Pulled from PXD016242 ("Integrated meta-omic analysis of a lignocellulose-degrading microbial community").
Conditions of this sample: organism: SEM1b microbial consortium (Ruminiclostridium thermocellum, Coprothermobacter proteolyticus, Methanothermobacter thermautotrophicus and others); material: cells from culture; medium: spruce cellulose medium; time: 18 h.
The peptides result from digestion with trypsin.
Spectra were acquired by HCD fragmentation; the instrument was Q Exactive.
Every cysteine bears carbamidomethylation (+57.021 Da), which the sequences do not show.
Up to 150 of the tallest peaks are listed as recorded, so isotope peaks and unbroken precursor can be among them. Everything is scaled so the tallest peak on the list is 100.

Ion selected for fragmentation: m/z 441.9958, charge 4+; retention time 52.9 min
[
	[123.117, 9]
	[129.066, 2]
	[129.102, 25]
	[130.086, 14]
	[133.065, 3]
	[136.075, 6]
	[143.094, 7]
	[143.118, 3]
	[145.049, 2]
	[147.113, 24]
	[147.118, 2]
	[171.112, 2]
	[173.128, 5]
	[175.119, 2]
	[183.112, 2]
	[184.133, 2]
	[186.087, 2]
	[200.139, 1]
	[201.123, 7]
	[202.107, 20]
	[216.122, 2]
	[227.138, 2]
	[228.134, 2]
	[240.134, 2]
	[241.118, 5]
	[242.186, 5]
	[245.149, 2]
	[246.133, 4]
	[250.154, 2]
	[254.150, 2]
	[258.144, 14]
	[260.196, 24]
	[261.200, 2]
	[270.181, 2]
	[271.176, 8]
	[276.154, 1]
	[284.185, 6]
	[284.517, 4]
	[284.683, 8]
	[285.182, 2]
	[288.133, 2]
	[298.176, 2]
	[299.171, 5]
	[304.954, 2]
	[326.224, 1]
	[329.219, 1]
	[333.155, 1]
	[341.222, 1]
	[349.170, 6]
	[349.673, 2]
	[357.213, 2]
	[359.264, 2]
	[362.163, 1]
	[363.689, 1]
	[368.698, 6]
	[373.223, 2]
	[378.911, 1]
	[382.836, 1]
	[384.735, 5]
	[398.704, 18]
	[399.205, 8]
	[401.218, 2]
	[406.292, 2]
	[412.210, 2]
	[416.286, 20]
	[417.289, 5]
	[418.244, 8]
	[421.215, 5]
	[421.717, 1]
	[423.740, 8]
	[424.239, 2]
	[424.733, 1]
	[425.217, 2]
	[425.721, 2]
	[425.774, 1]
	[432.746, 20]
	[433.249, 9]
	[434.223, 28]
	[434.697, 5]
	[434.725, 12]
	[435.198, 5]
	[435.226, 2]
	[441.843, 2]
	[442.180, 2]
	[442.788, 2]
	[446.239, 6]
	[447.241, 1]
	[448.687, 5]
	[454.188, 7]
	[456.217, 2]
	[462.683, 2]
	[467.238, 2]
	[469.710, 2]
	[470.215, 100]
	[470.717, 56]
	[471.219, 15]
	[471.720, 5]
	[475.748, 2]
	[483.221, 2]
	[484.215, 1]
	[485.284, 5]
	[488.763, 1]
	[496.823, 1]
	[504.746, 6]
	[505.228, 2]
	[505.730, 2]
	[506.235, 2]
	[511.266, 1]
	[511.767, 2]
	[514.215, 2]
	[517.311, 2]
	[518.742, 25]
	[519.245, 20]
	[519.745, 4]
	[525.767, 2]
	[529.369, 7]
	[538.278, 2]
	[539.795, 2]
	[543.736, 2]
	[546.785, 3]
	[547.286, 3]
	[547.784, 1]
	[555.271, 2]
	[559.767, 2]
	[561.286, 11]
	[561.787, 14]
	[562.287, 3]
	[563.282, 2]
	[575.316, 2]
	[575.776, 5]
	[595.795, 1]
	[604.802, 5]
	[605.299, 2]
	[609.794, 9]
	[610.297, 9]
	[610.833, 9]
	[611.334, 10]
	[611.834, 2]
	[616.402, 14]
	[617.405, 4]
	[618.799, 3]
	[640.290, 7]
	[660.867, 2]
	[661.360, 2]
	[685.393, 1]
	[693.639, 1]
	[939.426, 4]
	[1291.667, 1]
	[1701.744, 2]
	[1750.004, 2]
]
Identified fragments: y1-H2O 129.102, y2 260.196, y1 147.113, y4 416.286, y6 616.402, y1-NH3 130.086, int SLG 258.144, y12++ iso1 611.334, y12++ 610.833, a4 271.176, a5 418.244, y5 529.369, b5 446.239, b4 299.171, y4 iso1 417.289, y2-H2O 242.186, y6 iso1 617.405, b10 939.426, y10++ 539.795, int GGL 228.134, int SLGV 357.213, int SLG-H2O 240.134, int LGV 270.181, b3 186.087, y11++ 575.316, y2 iso1 261.200, y3 359.264, b2 129.066, y12++ iso2 611.834, int PLS 298.176, b5 iso1 447.241
Candidate peptides:
  AGGLFVAAVDPLSLGVLK with a calcium ion in place of two protons (+37.947 Da); the site is not settled (prob. 0.90)
Protein match: Probable glycine dehydrogenase (decarboxylating) subunit 1 (gcvPA, B5Y9D4)
Location: 229-246